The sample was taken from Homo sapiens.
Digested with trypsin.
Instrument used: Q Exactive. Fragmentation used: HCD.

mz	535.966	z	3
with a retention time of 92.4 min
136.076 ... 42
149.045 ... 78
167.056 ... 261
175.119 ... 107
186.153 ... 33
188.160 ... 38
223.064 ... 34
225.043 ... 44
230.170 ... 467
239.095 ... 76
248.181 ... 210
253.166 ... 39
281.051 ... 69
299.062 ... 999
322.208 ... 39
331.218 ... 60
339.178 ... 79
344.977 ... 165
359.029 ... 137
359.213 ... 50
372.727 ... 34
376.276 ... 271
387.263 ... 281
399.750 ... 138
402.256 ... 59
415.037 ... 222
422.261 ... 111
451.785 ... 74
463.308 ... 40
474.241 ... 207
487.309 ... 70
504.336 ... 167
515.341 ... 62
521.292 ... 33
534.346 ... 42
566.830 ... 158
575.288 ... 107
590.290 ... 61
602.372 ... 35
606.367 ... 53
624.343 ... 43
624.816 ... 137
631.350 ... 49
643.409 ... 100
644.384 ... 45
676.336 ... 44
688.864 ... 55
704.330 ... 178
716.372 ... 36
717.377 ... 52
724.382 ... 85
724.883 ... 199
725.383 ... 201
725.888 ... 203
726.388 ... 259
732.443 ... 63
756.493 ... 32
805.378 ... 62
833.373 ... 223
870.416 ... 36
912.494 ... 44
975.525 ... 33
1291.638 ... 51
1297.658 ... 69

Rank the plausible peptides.
(tmt)-EDTEELRQK(tmt)
Match confidence: 99%
Next best: n/a

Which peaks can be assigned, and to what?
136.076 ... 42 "?"
149.045 ... 78 "?"
167.056 ... 261 "?"
175.119 ... 107 "?"
186.153 ... 33 "?"
188.160 ... 38 "?"
223.064 ... 34 "?"
225.043 ... 44 "?"
230.170 ... 467 "tag ion"
239.095 ... 76 "?"
248.181 ... 210 "?"
253.166 ... 39 "?"
281.051 ... 69 "?"
299.062 ... 999 "?"
322.208 ... 39 "y3-NH3++"
331.218 ... 60 "a1"
339.178 ... 79 "?"
344.977 ... 165 "?"
359.029 ... 137 "?"
359.213 ... 50 "b1"
372.727 ... 34 "?"
376.276 ... 271 "y1"
387.263 ... 281 "y4++"
399.750 ... 138 "?"
402.256 ... 59 "?"
415.037 ... 222 "?"
422.261 ... 111 "?"
451.785 ... 74 "y5++"
463.308 ... 40 "?"
474.241 ... 207 "b2"
487.309 ... 70 "y2-NH3"
504.336 ... 167 "y2"
515.341 ... 62 "?"
521.292 ... 33 "?"
534.346 ... 42 "?"
566.830 ... 158 "y7++"
575.288 ... 107 "b3"
590.290 ... 61 "?"
602.372 ... 35 "?"
606.367 ... 53 "?"
624.343 ... 43 "y8++"
624.816 ... 137 "?"
631.350 ... 49 "?"
643.409 ... 100 "y3-NH3"
644.384 ... 45 "?"
676.336 ... 44 "a4"
688.864 ... 55 "?"
704.330 ... 178 "b4"
716.372 ... 36 "?"
717.377 ... 52 "?"
724.382 ... 85 "?"
724.883 ... 199 "?"
725.383 ... 201 "?"
725.888 ... 203 "?"
726.388 ... 259 "?"
732.443 ... 63 "?"
756.493 ... 32 "y4-NH3"
805.378 ... 62 "a5"
833.373 ... 223 "b5"
870.416 ... 36 "?"
912.494 ... 44 "?"
975.525 ... 33 "?"
1291.638 ... 51 "?"
1297.658 ... 69 "?"

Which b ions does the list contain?
b1, b2, b3, b4 and b5.

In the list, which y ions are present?
y1, y2, y4, y5, y7 and y8.

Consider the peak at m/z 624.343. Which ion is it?
Peak m/z 624.343 -> y8++: the last 8 residues (DTEELRQK), charge 2+.